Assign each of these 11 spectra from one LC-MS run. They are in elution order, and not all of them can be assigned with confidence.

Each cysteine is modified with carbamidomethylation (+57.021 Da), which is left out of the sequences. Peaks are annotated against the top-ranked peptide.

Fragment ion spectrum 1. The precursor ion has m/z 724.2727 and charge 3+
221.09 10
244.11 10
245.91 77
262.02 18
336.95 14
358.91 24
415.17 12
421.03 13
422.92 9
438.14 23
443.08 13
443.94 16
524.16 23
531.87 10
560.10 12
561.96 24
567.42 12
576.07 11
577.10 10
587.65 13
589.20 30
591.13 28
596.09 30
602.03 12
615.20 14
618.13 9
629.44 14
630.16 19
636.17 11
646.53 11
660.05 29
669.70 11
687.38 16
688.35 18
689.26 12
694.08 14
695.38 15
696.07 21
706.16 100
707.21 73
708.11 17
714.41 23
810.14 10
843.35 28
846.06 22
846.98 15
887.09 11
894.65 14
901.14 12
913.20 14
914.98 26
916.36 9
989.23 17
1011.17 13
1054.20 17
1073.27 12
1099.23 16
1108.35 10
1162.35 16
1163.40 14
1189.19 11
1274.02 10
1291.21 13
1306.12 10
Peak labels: nothing assigned
Assignment: no peptide assigned

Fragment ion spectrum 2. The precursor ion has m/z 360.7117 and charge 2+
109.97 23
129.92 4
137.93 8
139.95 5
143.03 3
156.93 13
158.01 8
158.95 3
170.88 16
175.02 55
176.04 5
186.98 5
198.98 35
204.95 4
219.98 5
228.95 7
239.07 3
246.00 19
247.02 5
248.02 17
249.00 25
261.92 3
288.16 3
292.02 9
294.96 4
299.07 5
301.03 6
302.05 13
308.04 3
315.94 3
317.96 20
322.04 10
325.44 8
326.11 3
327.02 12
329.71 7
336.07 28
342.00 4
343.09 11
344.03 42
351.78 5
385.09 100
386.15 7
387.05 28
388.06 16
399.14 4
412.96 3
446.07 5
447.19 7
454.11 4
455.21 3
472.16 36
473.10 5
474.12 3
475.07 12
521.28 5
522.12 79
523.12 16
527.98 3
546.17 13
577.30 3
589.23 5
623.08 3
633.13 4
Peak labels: nothing assigned
Assignment: unassigned

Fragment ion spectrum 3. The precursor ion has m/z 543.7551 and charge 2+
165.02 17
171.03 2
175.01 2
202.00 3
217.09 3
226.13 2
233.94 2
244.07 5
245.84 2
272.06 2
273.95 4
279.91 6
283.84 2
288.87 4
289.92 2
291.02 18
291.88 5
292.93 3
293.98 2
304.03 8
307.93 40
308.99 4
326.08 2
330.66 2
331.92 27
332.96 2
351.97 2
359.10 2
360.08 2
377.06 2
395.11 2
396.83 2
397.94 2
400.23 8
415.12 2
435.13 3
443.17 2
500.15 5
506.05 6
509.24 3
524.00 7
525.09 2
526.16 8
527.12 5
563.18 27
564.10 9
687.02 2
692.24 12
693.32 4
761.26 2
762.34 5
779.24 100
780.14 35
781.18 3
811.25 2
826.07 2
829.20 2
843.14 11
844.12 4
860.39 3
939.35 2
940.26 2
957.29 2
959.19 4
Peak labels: nothing assigned
Assignment: no confident match

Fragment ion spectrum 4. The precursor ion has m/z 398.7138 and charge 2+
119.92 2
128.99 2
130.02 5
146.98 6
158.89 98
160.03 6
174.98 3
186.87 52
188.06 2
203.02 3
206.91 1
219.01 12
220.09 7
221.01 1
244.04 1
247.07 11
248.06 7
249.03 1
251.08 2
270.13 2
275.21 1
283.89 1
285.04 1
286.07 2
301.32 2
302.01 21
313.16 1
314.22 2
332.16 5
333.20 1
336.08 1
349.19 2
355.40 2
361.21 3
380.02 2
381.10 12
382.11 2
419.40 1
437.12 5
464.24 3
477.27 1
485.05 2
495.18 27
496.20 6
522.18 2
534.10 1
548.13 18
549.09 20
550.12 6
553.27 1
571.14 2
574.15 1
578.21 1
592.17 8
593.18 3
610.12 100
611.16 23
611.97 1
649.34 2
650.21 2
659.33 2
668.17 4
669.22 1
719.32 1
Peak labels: nothing assigned
Assignment: unassigned

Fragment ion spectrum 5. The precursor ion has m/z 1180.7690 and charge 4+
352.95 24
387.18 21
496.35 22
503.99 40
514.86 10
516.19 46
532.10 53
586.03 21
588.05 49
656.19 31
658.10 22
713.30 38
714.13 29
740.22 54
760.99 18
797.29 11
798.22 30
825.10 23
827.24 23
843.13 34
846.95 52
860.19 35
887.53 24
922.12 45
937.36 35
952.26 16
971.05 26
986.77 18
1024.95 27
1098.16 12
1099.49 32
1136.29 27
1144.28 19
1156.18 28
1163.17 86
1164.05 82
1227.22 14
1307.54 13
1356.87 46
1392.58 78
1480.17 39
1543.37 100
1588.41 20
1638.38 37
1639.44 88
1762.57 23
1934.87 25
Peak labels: nothing assigned
Assignment: no peptide assigned

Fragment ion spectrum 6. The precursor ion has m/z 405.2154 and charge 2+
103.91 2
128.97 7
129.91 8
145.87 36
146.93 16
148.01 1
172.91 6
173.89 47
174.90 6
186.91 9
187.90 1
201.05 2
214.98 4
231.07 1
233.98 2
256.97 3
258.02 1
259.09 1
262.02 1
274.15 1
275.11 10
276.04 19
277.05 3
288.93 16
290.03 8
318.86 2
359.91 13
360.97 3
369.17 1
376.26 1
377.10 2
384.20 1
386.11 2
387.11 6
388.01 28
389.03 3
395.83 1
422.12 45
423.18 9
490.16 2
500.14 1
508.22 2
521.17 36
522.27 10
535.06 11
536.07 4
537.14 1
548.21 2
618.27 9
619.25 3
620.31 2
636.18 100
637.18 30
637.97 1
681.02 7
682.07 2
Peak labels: nothing assigned
Assignment: not identified

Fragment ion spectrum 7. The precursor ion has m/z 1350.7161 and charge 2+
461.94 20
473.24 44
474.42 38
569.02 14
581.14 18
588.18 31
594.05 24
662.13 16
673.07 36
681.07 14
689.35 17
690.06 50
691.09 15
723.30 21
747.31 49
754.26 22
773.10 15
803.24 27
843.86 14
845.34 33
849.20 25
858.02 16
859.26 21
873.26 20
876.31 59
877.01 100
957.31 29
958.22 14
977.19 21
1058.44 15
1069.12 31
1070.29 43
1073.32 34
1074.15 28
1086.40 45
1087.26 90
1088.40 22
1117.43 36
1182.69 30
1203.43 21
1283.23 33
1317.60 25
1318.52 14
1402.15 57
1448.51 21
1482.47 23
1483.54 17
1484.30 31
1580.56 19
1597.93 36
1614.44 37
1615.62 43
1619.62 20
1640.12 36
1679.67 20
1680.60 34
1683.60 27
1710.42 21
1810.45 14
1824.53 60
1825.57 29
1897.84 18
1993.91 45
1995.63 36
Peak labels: y4+ at 473.24 | y5+ at 588.18 | a5+ at 662.13 | y6+ at 689.35 | b5+ at 690.06 | b5+ M+1 at 691.09 | b6+ at 747.31 | y7+ at 803.24 | b7+ at 876.31 | a9+ at 1058.44 | b9+ at 1086.40 | y10+ at 1117.43 | y12+ at 1317.60 | y12+ M+1 at 1318.52 | b13+ at 1482.47 | b13+ M+1 at 1483.54 | y15+ at 1614.44 | y15+ M+1 at 1615.62 | b17+ at 1897.84 | b18-H2O+ or y19-NH3+ at 1993.91
Assignment: EIYFHGEPIPVTVTVTNNTDKVVK
Match confidence: 99%
Formula: C123H194N30O38 | Intensity explained: 32% | Backbone bonds with an ion: 11 of 23 | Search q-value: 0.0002 | Taxon: Mus musculus

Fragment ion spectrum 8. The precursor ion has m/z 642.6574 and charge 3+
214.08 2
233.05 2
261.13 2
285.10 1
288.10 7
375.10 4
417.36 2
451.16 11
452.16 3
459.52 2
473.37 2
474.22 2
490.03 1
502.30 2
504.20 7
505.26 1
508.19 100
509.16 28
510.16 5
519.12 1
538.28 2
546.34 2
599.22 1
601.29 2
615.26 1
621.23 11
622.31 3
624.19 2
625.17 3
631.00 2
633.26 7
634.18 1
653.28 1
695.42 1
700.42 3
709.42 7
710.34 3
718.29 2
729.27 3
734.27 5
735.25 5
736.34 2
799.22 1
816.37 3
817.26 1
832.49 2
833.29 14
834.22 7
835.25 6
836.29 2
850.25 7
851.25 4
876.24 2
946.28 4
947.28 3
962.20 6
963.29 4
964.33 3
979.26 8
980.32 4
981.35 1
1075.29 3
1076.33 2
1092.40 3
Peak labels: y2+ at 288.10 | y3+ at 451.16 | y3+ M+1 at 452.16 | y4+ at 508.19 | y4+ M+1 at 509.16 | y5+ at 621.23 | y5+ M+1 at 622.31 | b12++ at 709.42 | b6+ at 734.27 | y6+ at 735.25 | y6+ M+1 at 736.34 | b7+ at 833.29 | b7+ M+1 at 834.22 | y7+ at 850.25 | y7+ M+1 at 851.25 | b8+ at 946.28 | b8+ M+1 at 947.28 | y8+ at 979.26 | y8+ M+1 at 980.32 | y9+ at 1092.40
Assignment: FSFHTNVLEDNIGYLR picked at isotope +1
Match confidence: 90%
Formula: C88H129N23O26 | Intensity explained: 69% | Backbone bonds with an ion: 9 of 15

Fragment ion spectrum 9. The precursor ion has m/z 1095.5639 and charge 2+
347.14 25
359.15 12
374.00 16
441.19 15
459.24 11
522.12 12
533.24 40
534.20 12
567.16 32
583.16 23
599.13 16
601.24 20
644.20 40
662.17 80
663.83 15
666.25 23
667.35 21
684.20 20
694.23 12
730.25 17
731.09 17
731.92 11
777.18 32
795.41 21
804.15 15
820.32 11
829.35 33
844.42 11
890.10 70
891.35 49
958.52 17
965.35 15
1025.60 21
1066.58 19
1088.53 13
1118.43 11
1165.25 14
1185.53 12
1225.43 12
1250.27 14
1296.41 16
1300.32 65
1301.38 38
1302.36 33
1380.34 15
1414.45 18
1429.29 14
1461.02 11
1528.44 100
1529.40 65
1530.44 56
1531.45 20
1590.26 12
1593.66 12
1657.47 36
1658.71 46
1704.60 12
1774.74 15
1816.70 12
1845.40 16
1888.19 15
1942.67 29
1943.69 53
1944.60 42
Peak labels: y3+ at 347.14 | y4+ at 533.24 | y4+ M+1 at 534.20 | b6+ at 583.16 | y5+ at 662.17 | b7-H2O+ at 666.25 | b7+ at 684.20 | y6+ at 777.18 | b8-NH3+ or y13-H2O++ at 795.41 | y13++ at 804.15 | b15++ at 829.35 | y7+ at 890.10 | b10+ at 1025.60 | y9+ at 1165.25 | b11+ at 1185.53 | b12+ at 1300.32 | b12+ M+1 at 1301.38 | b14+ at 1528.44 | b14+ M+1 at 1529.40 | b15+ at 1657.47 | y15-NH3+ at 1816.70 | b17+ at 1942.67
Assignment: VISGILTQGRCDIDEWVTK
Match confidence: 99%
Formula: C95H156N26O31S | Intensity explained: 48% | Backbone bonds with an ion: 10 of 18 | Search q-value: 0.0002 | Taxon: Mus musculus

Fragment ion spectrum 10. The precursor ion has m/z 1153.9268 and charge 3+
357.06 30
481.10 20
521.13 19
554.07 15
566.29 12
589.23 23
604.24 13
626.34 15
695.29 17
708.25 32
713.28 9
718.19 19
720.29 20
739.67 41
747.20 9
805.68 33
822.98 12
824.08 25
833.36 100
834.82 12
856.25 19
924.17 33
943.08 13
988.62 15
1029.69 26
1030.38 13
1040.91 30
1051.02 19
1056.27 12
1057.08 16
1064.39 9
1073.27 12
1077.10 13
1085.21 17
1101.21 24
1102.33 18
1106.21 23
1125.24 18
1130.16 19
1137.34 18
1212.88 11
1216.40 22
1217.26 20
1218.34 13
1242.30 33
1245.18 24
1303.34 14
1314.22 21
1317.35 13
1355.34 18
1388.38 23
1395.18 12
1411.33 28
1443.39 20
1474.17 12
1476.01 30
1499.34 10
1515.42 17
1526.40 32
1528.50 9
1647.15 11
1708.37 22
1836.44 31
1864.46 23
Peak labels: b3+ at 357.06 | y4+ at 521.13 | b5-H2O+ at 589.23 | b6+ at 720.29 | b7+ at 833.36 | b9+ or b27+++ at 1029.69 | b20-H2O++ at 1101.21 | y21++ at 1216.40 | y23++ at 1314.22 | y13+ at 1526.40
Assignment: LKDHLLIPVSNSEMEKVDGLLTCCSVFINK
Match confidence: 90%
Formula: C151H251N39O47S3 | Intensity explained: 24% | Backbone bonds with an ion: 6 of 29 | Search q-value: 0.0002 | Taxon: Mus musculus

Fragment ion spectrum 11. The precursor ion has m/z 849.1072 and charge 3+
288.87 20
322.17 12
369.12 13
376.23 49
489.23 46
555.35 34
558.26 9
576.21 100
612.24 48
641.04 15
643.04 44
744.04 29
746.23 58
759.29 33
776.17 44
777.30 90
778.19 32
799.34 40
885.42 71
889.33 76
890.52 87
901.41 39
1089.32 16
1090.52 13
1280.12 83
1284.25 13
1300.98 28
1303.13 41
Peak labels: nothing assigned
Assignment: unknown

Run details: Source organism: Mus musculus. The study asks which retinal proteins change with elevated intraocular pressure in the magnetic microbead mouse model of glaucoma, with sex as a biological variable. Retinas from male and female ocular hypertensive and normotensive mice (n=4 per group) were analysed by label-free shotgun proteomics, with duplicate injections. The digest was prepared with trypsin. The instrument in this experiment was LTQ Orbitrap Velos. Fragment tolerance: 0.5 m/z.